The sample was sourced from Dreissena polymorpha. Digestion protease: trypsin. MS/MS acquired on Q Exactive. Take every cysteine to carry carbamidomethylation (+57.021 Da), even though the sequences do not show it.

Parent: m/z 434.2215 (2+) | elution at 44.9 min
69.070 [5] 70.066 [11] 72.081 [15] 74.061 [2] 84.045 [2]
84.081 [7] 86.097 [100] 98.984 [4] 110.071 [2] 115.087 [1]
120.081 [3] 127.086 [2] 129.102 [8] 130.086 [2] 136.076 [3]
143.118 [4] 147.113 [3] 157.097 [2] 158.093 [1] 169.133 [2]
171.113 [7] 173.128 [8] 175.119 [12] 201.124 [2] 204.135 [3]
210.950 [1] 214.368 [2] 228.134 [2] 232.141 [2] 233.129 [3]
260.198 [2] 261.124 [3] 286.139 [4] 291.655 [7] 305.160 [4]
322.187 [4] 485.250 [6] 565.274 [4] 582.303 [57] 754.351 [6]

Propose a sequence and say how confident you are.
IGDPYFR 0.99

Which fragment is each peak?
P immonium 70.066
L/I immonium 86.097
F immonium 120.081
Y immonium 136.076
a2 143.118
y1-NH3 158.093
b2 171.113
y1 175.119
int PY-CO 233.129
int PY 261.124
b3 286.139
y4 2+ 291.655
y2-NH3 305.160
y2 322.187
y3 485.250
y4-NH3 565.274
y4 582.303
y6 754.351

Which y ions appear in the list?
y1, y2, y3, y4 and y6.